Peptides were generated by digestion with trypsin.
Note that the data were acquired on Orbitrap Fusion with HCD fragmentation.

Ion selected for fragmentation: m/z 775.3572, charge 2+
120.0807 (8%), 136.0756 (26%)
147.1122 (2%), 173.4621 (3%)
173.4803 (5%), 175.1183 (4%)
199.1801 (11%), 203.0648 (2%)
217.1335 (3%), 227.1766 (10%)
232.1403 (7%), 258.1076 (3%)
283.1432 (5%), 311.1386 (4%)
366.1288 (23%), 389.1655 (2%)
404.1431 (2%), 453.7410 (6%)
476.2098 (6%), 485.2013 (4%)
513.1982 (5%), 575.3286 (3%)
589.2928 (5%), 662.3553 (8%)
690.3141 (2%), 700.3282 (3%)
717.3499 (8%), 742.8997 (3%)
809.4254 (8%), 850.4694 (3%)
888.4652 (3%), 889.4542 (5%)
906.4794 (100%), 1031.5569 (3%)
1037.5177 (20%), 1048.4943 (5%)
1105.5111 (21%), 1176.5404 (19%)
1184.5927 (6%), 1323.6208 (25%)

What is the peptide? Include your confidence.
SDYFMPFSTGK(gg)R
Estimated probability: 99%

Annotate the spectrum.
{"175.1183": "y1", "575.3286": "y4", "662.3553": "y5", "809.4254": "y6", "906.4794": "y7", "453.7410": "y7++", "1037.5177": "y8", "1184.5927": "y9", "203.0648": "b2", "366.1288": "b3", "513.1982": "b4", "888.4652": "y7-H2O", "889.4542": "y7-NH3", "485.2013": "a4", "283.1432": "int(YF-CO)", "311.1386": "int(YF)", "120.0807": "imm. F", "136.0756": "imm. Y"}